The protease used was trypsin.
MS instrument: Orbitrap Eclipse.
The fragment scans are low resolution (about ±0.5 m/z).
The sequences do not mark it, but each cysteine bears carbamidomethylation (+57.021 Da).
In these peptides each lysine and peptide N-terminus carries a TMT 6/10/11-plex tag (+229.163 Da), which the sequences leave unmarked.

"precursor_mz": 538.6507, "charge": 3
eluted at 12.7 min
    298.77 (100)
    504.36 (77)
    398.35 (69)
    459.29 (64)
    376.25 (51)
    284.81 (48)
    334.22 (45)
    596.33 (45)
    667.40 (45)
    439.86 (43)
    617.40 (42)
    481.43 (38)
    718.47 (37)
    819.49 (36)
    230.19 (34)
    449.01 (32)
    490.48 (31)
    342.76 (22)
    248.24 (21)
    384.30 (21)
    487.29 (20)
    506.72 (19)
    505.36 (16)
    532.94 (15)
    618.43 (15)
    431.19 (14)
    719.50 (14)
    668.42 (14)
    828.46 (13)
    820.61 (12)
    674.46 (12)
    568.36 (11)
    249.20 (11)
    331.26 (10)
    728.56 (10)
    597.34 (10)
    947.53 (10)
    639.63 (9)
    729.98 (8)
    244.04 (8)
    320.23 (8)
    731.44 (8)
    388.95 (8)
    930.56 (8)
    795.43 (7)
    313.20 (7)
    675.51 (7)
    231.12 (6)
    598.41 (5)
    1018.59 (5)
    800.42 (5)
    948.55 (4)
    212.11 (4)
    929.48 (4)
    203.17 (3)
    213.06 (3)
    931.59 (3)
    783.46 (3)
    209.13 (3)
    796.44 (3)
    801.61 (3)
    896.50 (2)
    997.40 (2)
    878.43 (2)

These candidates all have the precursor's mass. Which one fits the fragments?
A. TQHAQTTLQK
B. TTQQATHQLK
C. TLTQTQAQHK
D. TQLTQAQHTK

A (TQHAQTTLQK). Matched b and y ions stand at 18 for A, 4 for B, 2 for C and 4 for D.

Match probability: 0.99
Identified fragments:
298.77  b3^2+
331.26  b1
334.22  b4^2+
376.25  y1
398.35  b5^2+
431.19  a2
439.86  b6-H2O^2+
449.01  b6^2+
459.29  b2
487.29  y2-NH3
490.48  b7-H2O^2+
504.36  y2
505.36  y2 isotope
532.94  parent-H2O^3+
568.36  a3
596.33  b3
597.34  b3 isotope
617.40  y3
618.43  y3 isotope
667.40  b4
668.42  b4 isotope
718.47  y4
719.50  y4 isotope
795.43  b5
796.44  b5 isotope
819.49  y5
820.61  y5 isotope
878.43  b6-H2O
896.50  b6
930.56  y6-NH3
931.59  y6-NH3 isotope
947.53  y6
948.55  y6 isotope
997.40  b7
1018.59  y7